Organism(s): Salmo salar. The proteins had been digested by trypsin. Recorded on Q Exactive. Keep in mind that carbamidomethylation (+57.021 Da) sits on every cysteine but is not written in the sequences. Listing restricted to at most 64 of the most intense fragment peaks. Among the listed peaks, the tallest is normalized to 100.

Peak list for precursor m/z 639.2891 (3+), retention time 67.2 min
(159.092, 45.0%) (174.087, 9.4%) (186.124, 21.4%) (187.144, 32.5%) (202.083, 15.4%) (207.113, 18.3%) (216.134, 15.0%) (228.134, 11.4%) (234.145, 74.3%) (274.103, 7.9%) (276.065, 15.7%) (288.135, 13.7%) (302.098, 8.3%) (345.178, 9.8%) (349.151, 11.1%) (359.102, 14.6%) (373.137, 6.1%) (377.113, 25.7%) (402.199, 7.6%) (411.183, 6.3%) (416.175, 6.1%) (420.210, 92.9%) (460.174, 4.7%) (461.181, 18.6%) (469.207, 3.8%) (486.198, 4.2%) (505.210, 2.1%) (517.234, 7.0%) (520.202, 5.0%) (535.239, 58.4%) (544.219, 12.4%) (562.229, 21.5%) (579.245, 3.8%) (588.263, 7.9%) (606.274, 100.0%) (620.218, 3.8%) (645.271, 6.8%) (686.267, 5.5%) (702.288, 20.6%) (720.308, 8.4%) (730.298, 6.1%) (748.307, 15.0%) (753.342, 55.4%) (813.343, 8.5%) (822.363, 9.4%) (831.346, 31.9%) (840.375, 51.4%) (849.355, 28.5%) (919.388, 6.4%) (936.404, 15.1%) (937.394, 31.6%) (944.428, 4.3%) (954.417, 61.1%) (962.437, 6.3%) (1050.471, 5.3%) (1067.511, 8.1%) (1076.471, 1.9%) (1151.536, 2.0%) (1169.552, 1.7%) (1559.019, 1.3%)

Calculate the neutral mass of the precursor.
Result 1914.845 Da; calc: (m/z − 1.00728) × 3.

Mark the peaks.
imm W 159.092; int(NS-CO) 174.087; b2 186.124; int(NS) 202.083; y2-H2O 216.134; int(IN) 228.134; y2 234.145; int(GES) 274.103; int(CD) 276.065; int(TW) 288.135; int(DGE) 302.098; y3-H2O 345.178; int(NSF) 349.151; int(CDT-H2O) 359.102; int(ADGE) 373.137; int(CDT) 377.113; y4-H2O 402.199; b7-H2O++ 416.175; y4 420.210; b4 461.181; int(KCDT) 505.210; y5 535.239; b5-H2O 544.219; b5 562.229; y6-H2O 588.263; y6 606.274; b6-H2O 730.298; b6 748.307; y7 753.342; y8-H2O 822.363; b7-H2O 831.346; y8 840.375; b7 849.355; y9-H2O 936.404; y9-NH3 937.394; b8-H2O 944.428; y9 954.417; b8 962.437; y10-NH3 1050.471; y10 1067.511

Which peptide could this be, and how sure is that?
GKCDTWTINSFADGESK
Certainty: secure

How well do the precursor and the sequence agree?
The expected m/z is 639.2879, making the error +1.9 ppm.

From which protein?
Serotransferrin-1 (tf1, P80426), residues 351 to 367; the same sequence is also encoded elsewhere (other genes: 4).